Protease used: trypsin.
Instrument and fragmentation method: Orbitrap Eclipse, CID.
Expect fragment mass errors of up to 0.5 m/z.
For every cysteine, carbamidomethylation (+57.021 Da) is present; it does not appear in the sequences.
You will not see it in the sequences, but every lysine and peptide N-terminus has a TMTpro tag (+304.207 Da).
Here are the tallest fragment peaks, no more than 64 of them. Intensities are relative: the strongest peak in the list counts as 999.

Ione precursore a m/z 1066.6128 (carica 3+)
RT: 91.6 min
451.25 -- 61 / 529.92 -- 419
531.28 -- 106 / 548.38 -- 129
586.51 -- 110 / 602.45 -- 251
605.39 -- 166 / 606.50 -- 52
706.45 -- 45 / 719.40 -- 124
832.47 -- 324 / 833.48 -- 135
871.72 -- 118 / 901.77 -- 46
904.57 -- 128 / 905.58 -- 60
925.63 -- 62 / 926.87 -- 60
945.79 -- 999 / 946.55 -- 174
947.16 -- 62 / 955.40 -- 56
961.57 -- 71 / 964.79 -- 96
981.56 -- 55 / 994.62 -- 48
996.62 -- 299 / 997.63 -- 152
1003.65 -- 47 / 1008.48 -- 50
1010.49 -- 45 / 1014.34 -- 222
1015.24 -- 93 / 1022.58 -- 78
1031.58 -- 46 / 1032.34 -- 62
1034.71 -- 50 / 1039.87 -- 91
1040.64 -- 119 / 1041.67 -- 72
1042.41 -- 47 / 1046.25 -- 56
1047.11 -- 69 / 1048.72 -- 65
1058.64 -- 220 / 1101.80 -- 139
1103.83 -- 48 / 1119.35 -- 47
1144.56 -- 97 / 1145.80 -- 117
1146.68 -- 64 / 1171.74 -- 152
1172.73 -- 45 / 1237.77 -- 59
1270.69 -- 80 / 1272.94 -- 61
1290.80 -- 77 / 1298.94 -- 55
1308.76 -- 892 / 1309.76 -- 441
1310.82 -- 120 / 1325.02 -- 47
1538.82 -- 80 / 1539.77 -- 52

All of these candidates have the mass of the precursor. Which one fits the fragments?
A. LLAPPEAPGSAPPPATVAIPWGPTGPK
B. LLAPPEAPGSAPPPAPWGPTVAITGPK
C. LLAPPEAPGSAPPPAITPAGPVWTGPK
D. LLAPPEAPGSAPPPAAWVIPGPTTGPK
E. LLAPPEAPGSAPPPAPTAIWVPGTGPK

Option D. Matching the b and y ions to the spectrum gives 15 for A, 14 for B, 15 for C, 21 for D and 15 for E.

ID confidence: 99%
Explained peaks:
451.25: y1
548.38: y2
605.39: y3
706.45: y4
904.57: y6
961.57: y7
1058.64: y8
529.92: y8(2+)
1171.74: y9
586.51: y9(2+)
1270.69: y10
945.79: y16(2+)
1101.80: y20(2+)
1298.94: y24(2+)
602.45: b3
925.63: b6
996.62: b7
1237.77: b10
1308.76: b11
871.72: b16(2+)
964.79: b17(2+)
1014.34: b18(2+)
1119.35: b20(2+)
1040.64: y8-18
1290.80: b11-18
531.28: b2 or y2-17
606.50: y3 M+1
905.58: y6 M+1
997.63: b7 M+1
1172.73: y9 M+1
1309.76: b11 M+1